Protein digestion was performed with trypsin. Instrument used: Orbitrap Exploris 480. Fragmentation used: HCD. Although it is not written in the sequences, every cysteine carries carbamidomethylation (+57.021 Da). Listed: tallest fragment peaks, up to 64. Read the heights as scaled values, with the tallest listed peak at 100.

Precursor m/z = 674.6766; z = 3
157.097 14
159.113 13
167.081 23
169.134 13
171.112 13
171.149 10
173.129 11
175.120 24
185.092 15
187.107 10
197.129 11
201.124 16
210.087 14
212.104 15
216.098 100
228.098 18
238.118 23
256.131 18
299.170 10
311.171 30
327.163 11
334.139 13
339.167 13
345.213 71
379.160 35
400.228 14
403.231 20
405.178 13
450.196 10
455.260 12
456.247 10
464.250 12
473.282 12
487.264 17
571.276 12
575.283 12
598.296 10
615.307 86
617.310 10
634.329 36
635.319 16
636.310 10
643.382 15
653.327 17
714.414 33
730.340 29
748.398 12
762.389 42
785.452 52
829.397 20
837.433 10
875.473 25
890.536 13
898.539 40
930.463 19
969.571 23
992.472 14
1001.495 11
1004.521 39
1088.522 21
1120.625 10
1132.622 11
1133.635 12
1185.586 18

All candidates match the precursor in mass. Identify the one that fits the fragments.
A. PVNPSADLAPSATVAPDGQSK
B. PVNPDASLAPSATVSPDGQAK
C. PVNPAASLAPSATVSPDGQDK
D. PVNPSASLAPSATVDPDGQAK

D, sequence PVNPSASLAPSATVDPDGQAK.

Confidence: very strong
What each peak is: {"y6": 615.307, "b11-NH3": 1004.521, "b3": 311.171, "y7": 730.340, "int. PSA-H2O": 238.118, "y11": 1088.522, "y8": 829.397, "y4": 403.231, "y9": 930.463, "int. PSA": 256.131, "y12": 1185.586, "b7": 653.327, "y2-NH3": 201.124, "b7-H2O": 635.319, "a2": 169.134, "int. PSATVD": 571.276, "b8-H2O": 748.398, "b2": 197.129, "y10": 1001.495, "int. PSASL": 456.247, "b9": 837.433, "b7-NH3": 636.310}